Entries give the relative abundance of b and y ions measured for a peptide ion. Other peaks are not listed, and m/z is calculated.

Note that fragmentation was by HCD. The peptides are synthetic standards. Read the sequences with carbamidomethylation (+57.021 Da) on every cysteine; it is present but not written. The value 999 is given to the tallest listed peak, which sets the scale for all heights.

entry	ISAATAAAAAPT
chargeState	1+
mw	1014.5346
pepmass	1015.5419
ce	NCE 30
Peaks
[201.123,105] (b2)
[217.118,393] (y2)
[272.160,90] (b3)
[343.198,337] (b4)
[444.245,145] (b5)
[515.282,264] (b6)
[586.320,425] (b7)
[657.357,898] (b8)
[728.394,999] (b9)
[799.431,428] (b10)
[896.484,89] (b11)

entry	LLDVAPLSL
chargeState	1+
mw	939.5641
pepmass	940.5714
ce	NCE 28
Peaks
[219.134,47] (y2)
[227.175,23] (b2)
[332.218,28] (y3)
[342.202,146] (b3)
[429.271,999] (y4)
[441.271,80] (b4)
[500.308,219] (y5)
[512.308,169] (b5)
[599.376,7] (y6)
[609.361,63] (b6)
[714.403,4] (y7)
[722.445,43] (b7)
[809.477,39] (b8)

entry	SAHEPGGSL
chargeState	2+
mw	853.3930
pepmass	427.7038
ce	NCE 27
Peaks
[110.071,110] (imm H)
[132.102,795] (y1)
[219.134,422] (y2)
[296.135,260] (b3)
[362.156,132] (b8++)
[425.178,999] (b4)
[579.252,87] (b6)
[636.274,421] (b7)
[723.306,593] (b8)

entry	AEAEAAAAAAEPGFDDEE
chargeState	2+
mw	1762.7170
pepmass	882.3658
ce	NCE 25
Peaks
[148.060,48] (y1)
[201.087,24] (b2)
[272.124,59] (b3)
[392.130,23] (y3)
[401.167,43] (b4)
[472.204,44] (b5)
[507.157,30] (y4)
[543.241,89] (b6)
[614.278,196] (b7)
[685.315,266] (b8)
[756.352,244] (b9)
[808.300,999] (y7)
[827.389,136] (b10)
[937.342,159] (y8)
[956.432,112] (b11)
[1008.379,46] (y9)
[1079.416,72] (y10)
[1150.453,41] (y11)
[1221.491,18] (y12)

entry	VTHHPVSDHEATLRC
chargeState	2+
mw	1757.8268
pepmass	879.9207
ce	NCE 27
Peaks
[338.182,252] (b3)
[475.241,513] (b4)
[642.804,110] (y11++)
[711.333,306] (y12++)
[779.863,273] (y13++)
[790.900,77] (b14++)
[830.386,105] (y14++)
[886.420,199] (y7)
[1284.600,999] (y11)
[1421.659,88] (y12)

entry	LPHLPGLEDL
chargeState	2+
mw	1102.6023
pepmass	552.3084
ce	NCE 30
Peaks
[132.102,610] (y1)
[211.144,28] (b2)
[247.129,999] (y2)
[308.184,31] (b6++)
[348.203,338] (b3)
[364.726,45] (b7++)
[376.171,62] (y3)
[429.248,107] (b8++)
[461.287,651] (b4)
[486.761,350] (b9++)
[489.255,12] (y4)
[495.766,15] (y9++)
[558.340,46] (b5)
[615.361,315] (b6)
[643.330,255] (y6)
[728.445,423] (b7)
[756.414,26] (y7)
[857.488,450] (b8)
[893.473,11] (y8)
[972.515,379] (b9)
[990.525,43] (y9)